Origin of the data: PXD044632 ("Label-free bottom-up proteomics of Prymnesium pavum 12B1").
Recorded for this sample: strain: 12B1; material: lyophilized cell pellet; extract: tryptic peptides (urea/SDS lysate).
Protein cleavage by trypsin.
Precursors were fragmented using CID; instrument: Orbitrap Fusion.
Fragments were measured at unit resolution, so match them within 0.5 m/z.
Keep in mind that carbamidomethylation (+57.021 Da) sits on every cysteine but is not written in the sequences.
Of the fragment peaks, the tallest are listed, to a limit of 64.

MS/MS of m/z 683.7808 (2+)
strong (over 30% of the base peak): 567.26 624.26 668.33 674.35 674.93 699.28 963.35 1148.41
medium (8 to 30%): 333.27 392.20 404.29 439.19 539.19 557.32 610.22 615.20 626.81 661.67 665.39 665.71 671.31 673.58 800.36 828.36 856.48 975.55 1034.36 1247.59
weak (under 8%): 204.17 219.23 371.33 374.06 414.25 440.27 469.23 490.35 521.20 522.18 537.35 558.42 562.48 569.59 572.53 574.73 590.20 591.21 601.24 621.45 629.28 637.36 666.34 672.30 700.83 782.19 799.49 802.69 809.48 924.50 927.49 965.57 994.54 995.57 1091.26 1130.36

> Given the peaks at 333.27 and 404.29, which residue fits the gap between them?
Peak-to-peak difference 71.02; matches alanine (A), residue mass 71.04.

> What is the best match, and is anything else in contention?
EDFFCTYAGGVT
Posterior probability: 99%
Runners-up: n/a

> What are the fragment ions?
y2	219.23
y4	333.27
y5	404.29
y6	567.26
y7	668.33
y8	828.36
y9	975.55
b3	392.20
b4	539.19
b5	699.28
b6	800.36
b7	963.35
b8	1034.36
b10	1148.41
b11	1247.59
b3-H2O	374.06
b4-H2O	521.20
b6-H2O	782.19
b10-H2O	1130.36
a5	671.31
parent-H2O^2	674.93

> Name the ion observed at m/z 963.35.
The peak at m/z 963.35 comes from b7, that is, the first 7 residues (EDFFCTY), charge 1+.

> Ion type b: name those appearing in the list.
b3, b4, b5, b6, b7, b8, b10 and b11.